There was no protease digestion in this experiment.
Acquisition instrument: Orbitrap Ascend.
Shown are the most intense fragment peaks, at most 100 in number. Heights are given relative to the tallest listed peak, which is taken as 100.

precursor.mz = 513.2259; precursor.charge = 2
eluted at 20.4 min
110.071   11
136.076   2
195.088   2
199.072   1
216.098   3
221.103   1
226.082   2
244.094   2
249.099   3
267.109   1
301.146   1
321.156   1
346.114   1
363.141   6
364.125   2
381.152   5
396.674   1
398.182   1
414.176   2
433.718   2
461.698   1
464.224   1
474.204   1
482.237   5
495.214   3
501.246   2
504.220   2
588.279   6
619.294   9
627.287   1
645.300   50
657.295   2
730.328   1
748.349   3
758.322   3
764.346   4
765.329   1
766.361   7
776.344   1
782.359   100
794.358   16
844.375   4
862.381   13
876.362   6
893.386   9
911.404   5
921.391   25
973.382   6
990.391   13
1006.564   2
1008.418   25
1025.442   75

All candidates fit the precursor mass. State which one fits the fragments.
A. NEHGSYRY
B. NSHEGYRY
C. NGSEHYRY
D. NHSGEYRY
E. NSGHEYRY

A, that is, NEHGSYRY. b and y ions matched in the spectrum: 8 for A, 3 for B, 3 for C, 3 for D and 3 for E.

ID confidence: very high
Labelled peaks: y3 (501.246), y4 (588.279), y5 (645.300), y6 (782.359), y7 (911.404), b2 (244.094), b3 (381.152), b7 (844.375), y2-NH3 (321.156), y5-H2O (627.287), y6-H2O (764.346), y6-NH3 (765.329), y7-H2O (893.386), b2-H2O (226.082), b3-H2O (363.141), b3-NH3 (364.125), b7-NH3 2+ (414.176), a2 (216.098), p-H2O 2+ (504.220), p (1025.442), HG internal (195.088), EH-H2O internal (249.099), EH internal (267.109), GSYR internal (464.224), imm(H) (110.071), imm(Y) (136.076)